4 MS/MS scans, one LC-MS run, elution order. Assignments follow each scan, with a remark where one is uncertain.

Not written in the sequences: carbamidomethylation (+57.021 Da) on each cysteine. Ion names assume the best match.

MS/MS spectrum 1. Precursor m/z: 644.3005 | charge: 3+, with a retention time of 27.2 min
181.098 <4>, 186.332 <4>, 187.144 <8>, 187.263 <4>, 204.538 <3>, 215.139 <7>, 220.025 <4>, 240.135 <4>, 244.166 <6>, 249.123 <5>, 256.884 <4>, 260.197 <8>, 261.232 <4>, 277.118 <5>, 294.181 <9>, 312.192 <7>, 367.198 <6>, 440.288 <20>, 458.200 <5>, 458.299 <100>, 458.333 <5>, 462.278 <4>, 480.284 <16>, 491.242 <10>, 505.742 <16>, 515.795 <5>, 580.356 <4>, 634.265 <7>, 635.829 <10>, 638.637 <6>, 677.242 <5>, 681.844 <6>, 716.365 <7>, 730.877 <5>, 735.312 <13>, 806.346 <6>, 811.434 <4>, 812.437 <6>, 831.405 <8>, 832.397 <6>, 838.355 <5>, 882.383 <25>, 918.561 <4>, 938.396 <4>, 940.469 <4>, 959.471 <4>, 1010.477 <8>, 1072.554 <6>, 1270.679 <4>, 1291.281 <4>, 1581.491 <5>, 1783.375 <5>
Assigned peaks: 811.434 [y8] | 940.469 [y9] | 806.346 [b7] | 638.637 [parent-NH3^3]
Proposed sequence: NGDRTFDNAEGPEVNPAK - 0.60

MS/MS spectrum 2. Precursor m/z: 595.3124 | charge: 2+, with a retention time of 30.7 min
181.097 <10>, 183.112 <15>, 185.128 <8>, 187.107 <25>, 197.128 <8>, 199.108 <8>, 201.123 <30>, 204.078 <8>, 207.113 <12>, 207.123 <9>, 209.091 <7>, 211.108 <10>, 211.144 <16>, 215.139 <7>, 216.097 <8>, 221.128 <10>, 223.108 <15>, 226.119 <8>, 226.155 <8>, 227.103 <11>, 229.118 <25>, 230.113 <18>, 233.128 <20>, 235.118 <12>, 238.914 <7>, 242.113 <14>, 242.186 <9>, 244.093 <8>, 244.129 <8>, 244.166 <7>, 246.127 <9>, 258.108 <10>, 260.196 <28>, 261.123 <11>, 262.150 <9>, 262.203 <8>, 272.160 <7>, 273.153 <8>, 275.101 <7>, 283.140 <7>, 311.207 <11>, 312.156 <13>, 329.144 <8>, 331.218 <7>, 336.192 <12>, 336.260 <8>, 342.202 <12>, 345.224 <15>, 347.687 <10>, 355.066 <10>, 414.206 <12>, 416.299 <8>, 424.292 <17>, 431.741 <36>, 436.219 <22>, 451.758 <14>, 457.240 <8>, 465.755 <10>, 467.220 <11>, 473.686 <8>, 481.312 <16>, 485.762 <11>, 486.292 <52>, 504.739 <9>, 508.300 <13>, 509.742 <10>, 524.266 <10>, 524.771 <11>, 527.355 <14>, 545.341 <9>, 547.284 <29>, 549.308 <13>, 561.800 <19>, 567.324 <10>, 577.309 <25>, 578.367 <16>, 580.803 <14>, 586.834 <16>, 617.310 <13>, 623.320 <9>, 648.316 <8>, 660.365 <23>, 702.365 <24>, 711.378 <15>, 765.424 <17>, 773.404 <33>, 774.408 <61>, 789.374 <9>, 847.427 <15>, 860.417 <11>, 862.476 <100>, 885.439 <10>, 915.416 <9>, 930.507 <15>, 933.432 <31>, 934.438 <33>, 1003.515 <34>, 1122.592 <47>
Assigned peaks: 345.224 [y3] | 547.284 [y5] | 660.365 [y6] | 774.408 [y7] | 1003.515 [y9] | 187.107 [b2] | 885.439 [y8-NH3]
Proposed sequence: SVTQNISDGLR - 0.85
Another precursor seems to contribute: AALCATDPELK (2+, m/z 594.80): 260.196 [y2] | 486.292 [y4] | 702.365 [y6] | 773.404 [y7] | 933.432 [y8]

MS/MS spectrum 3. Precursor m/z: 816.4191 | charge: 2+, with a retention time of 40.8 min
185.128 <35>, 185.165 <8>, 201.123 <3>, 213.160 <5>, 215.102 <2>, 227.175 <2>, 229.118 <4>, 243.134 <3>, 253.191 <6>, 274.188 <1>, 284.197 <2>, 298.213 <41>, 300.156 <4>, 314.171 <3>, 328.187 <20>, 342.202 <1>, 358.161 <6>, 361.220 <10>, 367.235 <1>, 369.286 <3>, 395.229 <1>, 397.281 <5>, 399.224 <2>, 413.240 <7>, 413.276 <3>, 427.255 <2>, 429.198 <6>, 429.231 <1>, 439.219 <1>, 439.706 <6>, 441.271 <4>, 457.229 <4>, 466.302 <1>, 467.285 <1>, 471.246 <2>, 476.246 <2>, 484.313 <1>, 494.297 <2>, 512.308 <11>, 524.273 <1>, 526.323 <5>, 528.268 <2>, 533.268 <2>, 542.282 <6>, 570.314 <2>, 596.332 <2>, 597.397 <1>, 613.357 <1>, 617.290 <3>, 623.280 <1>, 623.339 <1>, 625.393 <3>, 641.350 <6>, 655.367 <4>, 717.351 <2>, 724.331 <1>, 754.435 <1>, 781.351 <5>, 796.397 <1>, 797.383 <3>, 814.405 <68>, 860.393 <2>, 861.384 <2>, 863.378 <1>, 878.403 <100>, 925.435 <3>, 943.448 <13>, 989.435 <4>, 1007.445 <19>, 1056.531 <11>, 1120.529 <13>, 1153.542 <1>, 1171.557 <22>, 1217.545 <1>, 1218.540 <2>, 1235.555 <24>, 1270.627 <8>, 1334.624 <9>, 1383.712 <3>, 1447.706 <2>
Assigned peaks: no ion series assigned
Proposed sequence: none found

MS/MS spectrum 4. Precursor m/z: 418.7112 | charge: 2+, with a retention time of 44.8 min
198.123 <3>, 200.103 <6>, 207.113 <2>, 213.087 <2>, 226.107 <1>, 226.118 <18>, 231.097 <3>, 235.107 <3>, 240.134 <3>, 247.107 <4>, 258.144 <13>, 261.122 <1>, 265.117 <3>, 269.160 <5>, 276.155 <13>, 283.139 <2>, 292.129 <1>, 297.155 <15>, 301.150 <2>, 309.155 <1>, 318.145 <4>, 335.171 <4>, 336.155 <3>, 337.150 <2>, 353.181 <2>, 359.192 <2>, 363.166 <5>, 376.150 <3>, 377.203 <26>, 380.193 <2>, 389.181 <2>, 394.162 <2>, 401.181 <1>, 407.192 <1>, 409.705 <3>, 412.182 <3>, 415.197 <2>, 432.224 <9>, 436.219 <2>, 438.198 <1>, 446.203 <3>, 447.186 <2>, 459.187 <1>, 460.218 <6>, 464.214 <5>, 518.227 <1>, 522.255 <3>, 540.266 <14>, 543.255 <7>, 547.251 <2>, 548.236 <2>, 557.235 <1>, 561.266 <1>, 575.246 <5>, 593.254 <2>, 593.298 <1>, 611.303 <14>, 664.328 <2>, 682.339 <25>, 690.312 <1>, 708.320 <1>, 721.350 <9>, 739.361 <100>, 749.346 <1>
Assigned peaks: no ion series assigned
Proposed sequence: no peptide assigned

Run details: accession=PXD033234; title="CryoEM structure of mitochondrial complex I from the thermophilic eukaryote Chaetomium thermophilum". The sample originates from Thermochaetoides thermophila. Purified complex I reduced with TCEP, alkylated with IAA, digested on S-Trap, C18 desalted; nanoLC on 50 cm C18 column, 45 min gradient, Orbitrap Fusion Lumos data-dependent HCD. Digest: trypsin. Data were collected with HCD fragmentation on Orbitrap Fusion Lumos.